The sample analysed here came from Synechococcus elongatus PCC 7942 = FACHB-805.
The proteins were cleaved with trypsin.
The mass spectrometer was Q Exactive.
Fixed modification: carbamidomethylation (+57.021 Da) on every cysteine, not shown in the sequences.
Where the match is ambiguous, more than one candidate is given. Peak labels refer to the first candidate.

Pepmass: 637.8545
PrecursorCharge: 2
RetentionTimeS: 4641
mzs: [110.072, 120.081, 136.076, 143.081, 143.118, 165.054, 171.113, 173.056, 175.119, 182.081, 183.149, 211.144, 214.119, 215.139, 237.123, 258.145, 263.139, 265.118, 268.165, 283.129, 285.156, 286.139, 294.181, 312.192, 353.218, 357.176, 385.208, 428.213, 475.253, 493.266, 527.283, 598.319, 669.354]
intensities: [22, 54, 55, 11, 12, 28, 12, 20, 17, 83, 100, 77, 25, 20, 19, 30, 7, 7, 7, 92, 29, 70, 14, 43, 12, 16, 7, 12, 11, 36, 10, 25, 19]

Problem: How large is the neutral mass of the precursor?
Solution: Neutral mass = 2 × (m/z − 1.00728) = 1273.694 Da.

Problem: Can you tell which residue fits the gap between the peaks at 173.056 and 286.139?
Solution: The step is 113.083; leucine or isoleucine (L/I) has residue mass 113.084 and matches it.

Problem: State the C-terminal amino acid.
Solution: Tyrosine (Y)

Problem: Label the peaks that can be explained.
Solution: 183.149 -> int IP-CO; 283.129 -> y2; 182.081 -> y1; 211.144 -> int IP; 286.139 -> b3; 136.076 -> imm. Y; 312.192 -> int PIT; 493.266 -> y4; 258.145 -> a3; 285.156 -> int AAAA; 214.119 -> int AAA; 598.319 -> b7; 215.139 -> int IT; 173.056 -> b2; 669.354 -> b8; 294.181 -> int PIT-H2O; 143.118 -> int GL-CO; 353.218 -> int AAIP; 171.113 -> int GL; 475.253 -> y4-H2O; 143.081 -> int AA; 527.283 -> b6; 385.208 -> b4; 265.118 -> y2-H2O

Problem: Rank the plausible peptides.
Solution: DGLVAAAAIPITY (firm)